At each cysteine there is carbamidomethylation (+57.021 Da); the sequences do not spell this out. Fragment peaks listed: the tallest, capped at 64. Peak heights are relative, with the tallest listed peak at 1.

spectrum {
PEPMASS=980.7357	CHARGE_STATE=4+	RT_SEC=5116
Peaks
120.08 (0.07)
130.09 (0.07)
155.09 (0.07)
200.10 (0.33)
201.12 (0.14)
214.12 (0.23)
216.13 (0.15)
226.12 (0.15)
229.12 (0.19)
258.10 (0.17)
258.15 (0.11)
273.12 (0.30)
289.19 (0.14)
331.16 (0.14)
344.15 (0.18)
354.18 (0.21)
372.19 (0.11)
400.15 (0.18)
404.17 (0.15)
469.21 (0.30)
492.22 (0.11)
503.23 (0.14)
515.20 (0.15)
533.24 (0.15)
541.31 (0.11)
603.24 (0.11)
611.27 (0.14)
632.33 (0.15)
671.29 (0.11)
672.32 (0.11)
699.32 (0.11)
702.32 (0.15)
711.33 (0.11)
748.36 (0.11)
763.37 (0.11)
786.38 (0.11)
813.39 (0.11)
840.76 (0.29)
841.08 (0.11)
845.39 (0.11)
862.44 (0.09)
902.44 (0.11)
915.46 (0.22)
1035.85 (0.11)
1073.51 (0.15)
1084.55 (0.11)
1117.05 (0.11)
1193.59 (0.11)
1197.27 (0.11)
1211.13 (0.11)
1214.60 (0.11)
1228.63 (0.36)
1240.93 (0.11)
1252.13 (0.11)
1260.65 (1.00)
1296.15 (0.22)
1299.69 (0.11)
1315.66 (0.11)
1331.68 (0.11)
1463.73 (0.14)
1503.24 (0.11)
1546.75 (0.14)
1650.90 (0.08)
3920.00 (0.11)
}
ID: AQMSGQVNVEVDAAPQQDLSKIM(+15.99)AEIRDQYEAVAAK
Confidence: fairly high, 90%
Modifications: oxidation on M23; Chemical formula: C165H271N47O59S2; Intensity explained: 40%; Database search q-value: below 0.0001
Peak annotations:
- y1-NH3, 130.09
- b2, 200.10
- y2-NH3, 201.12
- int(SGQ), 273.12
- y3, 289.19
- int(EVD), 344.15
- int(PQQ), 354.18
- y11++, 632.33
- b7, 702.32
- y22+++, 840.76
- y15++, 862.44
- y33+++, 1197.27
- y34+++, 1240.93
- y22-NH3++, 1252.13
- y22++, 1260.65
- y23++, 1296.15
- y24++, 1331.68
- y13, 1463.73
- y27++, 1503.24

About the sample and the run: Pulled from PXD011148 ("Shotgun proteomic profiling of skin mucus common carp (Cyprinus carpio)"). In terms of species, the sample is from Cyprinus carpio. The study examines how common carp skin mucus proteins change after exposure to the ciliate parasite Ichthyophthirius multifiliis. Fish were exposed by cohabitation with naturally infected gourami, and their skin mucus was sampled at 1 and 9 days post-exposure, alongside non-exposed controls (3 fish per group). Sample details: material: skin mucus; treatment: Ichthyophthirius multifiliis exposure by cohabitation; time: 9 days post-exposure; group: exposed 9 days. The enzyme used for digestion was trypsin. These spectra were measured on TripleTOF 5600.